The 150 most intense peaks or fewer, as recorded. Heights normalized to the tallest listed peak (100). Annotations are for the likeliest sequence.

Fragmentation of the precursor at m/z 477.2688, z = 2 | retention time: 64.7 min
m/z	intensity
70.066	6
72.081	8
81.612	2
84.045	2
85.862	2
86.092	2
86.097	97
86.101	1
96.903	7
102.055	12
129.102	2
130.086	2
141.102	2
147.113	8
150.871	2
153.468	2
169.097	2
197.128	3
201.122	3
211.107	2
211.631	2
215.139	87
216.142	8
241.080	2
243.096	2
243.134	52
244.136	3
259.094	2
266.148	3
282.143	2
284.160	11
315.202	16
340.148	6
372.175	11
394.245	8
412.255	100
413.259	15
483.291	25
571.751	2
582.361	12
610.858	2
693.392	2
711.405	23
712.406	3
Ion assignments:
mz,ion
147.113,y1 +K
315.202,y3 +PA
412.255,y4 +P
483.291,y5 +A
582.361,y6 +V
711.405,y7 +E
243.134,b2 +LE
372.175,b3 +E
129.102,y1-H2O
130.086,y1-NH3
201.122,y2-NH3
394.245,y4-H2O
693.392,y7-H2O
215.139,a2
141.102,int AP-CO
169.097,int AP
241.080,int EE-H2O
259.094,int EE
266.148,int APP
70.066,imm. P
72.081,imm. V
84.045,imm. E-H2O
86.097,imm. L/I
102.055,imm. E
216.142,a2 isotope
244.136,b2 isotope
413.259,y4 isotope
712.406,y7 isotope
Peptide candidates:
  LEEVAPPAK | 99%
Precursor error: +0.1 ppm
Cleavages seen: 6 of 8
Specificity: one end was not made by the enzyme
Residues whose order the peaks leave open: L1-E2, P7-A8

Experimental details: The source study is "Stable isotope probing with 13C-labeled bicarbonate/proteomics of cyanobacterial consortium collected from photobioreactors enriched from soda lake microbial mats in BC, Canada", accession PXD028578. Sampled organism(s): Phormidium sp. OSCR. Cell pellets lysed in SDT buffer with bead beating and heating; FASP tryptic digestion; nanoLC on 50 cm PepMap C18 column, 260 min gradient, Q Exactive Plus Orbitrap; 13C/12C of peptides by Calis-p. Sample conditions: material: cell pellet; treatment: 13C-bicarbonate (2% 13C); setting: stirred photobioreactor, 16:8 h light:dark. The digesting enzyme was trypsin. Fragmented using HCD.